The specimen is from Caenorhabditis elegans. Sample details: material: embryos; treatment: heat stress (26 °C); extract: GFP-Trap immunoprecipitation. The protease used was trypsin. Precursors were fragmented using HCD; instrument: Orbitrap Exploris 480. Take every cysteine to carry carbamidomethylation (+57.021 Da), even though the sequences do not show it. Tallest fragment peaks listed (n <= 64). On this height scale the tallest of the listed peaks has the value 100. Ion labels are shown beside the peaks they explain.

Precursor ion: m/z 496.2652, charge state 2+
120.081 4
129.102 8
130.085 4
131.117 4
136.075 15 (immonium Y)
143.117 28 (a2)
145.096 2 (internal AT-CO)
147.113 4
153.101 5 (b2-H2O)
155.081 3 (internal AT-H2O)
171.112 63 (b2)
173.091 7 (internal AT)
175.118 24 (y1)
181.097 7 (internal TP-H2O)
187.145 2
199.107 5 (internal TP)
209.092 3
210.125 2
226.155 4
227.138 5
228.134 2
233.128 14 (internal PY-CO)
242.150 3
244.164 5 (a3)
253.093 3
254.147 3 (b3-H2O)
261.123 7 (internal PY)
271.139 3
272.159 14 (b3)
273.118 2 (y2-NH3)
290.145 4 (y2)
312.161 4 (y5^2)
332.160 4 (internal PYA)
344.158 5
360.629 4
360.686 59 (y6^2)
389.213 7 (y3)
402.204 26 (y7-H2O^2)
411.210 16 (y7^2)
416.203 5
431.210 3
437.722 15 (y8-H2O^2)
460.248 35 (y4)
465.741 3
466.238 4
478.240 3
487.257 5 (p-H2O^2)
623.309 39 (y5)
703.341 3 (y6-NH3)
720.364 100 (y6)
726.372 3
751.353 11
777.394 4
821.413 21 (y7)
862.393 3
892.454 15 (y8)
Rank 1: VATPYAVDR
Confidence in the match: 0.99
Modified residues: none | Precursor error: +2.4 ppm | Intensity explained: 85% | Bonds covered: 8 of 8 | Source protein: Dolichyl-diphosphooligosaccharide--protein glycosyltransferase subunit 1 (ribo-1, Q9GZH4) | Position in protein: 366-374